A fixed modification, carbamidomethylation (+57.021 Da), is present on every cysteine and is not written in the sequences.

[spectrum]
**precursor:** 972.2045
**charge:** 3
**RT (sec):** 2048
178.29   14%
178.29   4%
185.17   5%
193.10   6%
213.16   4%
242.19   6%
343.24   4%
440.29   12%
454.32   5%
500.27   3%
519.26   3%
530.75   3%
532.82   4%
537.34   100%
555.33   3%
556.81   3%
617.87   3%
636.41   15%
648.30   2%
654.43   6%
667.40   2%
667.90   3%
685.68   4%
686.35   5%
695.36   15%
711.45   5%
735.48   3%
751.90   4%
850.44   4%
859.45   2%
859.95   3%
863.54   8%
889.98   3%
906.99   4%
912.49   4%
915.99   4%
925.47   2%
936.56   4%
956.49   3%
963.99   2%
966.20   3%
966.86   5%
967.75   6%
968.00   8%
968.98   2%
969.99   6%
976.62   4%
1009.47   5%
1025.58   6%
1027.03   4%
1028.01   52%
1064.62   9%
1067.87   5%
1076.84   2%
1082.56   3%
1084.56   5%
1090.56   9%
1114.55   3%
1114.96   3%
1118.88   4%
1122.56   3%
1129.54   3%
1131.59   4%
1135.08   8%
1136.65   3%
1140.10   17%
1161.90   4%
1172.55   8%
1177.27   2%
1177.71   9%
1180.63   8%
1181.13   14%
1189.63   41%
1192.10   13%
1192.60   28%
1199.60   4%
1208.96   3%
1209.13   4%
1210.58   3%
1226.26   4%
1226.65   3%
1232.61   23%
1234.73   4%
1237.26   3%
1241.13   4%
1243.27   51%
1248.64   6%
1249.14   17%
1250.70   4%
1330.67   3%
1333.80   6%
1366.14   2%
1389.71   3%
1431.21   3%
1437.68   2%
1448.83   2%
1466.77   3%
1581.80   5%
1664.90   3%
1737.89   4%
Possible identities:
1. RVVVSLGPQGALGVDSENCIQVVPPPVK (very strong)
Chemical formula: C128H216N36O39S
Intensity explained: 44%
Backbone bonds with an ion: 18 of 27
Species: Escherichia coli
Stretches of unproven order: R1-V4, S5-L6, P8-Q9, G10-A11, S16-E17, P26-K28
Matched peaks: 537.34 y5; 1189.63 b23 2+; 1140.10 b22 2+; 636.41 y6; 1181.13 b23-NH3 2+; 440.29 y4; 1177.71 b12; 1064.62 b11; 1090.56 b21 2+; 863.54 y8; 1180.63 b23-H2O 2+; 654.43 b6; 1333.80 b14; 969.99 b19 2+; 454.32 b4; 711.45 b7; 1581.80 y14; 1250.70 y11; 343.24 y3; 936.56 b9; 532.82 b11 2+; 1234.73 b13; 976.62 y9; 1131.59 b22-NH3 2+; 1737.89 y16; 735.48 y7; 1136.65 y10; 1466.77 y13; 966.20 p-H2O 3+; 617.87 b13 2+; 889.98 b18 2+; 667.90 b14 2+ iso1; 1664.90 b17; 1448.83 b15; 667.40 b14 2+
Probable co-eluting peptide: KGGVNVAAGTGISNYINTIPVEEQPEYPGNLELERR (4+), giving 555.33 b6; 912.49 b11; 1025.58 b12; 1226.65 b14; 1389.71 b15

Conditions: This one is from Escherichia coli. The sample: fraction: peptide SEC fraction 6. Digestion enzyme: trypsin. These are HCD spectra acquired on Orbitrap Fusion Lumos.